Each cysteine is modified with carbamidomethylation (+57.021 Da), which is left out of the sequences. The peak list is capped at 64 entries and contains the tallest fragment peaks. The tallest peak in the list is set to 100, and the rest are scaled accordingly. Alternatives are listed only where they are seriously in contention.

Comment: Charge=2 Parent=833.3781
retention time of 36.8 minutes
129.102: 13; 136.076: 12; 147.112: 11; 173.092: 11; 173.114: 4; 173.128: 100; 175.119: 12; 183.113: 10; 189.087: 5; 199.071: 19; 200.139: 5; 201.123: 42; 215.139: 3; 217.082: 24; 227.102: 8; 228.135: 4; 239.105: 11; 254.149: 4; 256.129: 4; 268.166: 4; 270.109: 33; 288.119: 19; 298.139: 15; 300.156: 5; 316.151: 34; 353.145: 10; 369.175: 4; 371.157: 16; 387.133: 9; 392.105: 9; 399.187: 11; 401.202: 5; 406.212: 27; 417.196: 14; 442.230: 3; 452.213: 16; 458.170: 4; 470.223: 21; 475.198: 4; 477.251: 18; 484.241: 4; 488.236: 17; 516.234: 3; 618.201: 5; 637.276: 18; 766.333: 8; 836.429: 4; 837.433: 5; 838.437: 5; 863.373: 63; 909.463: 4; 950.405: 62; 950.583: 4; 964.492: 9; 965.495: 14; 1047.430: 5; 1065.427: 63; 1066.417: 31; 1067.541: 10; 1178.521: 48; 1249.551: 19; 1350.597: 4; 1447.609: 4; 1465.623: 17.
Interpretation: TVDTALDSPECACVK - 99%
Matched intensity: 79%
Cleavages seen: 11 of 14
Protein: Acetyl-coenzyme A synthetase (PANT1444_LOCUS16817, A0A7S0F3D3)
Residues: 212-226
Protein's organism: Phaeocystis antarctica
Annotated peaks:
y1-H2O: 129.102
y1: 147.112
int. TA: 173.092
a2: 173.128
b2-H2O: 183.113
int. DT-CO: 189.087
int. DT-H2O: 199.071
b2: 201.123
int. DT: 217.082
int. PE: 227.102
int. DTA-H2O: 270.109
int. DTA: 288.119
b3-H2O: 298.139
int. ALD: 300.156
b3: 316.151
int. PEC: 387.133
int. CAC: 392.105
b4-H2O: 399.187
int. DTAL: 401.202
y3: 406.212
b4: 417.196
int. PECA: 458.170
b5-H2O: 470.223
y4: 477.251
b5: 488.236
int. PECAC: 618.201
y5: 637.276
y7: 863.373
y8: 950.405
y9-H2O: 1047.430
y9: 1065.427
y10: 1178.521
y11: 1249.551
y12: 1350.597
y13-H2O: 1447.609
y13: 1465.623

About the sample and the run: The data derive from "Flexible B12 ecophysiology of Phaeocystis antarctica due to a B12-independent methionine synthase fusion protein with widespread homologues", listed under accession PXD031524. Sample species: Phaeocystis antarctica. The protease used was trypsin. The instrument in this experiment was Q Exactive.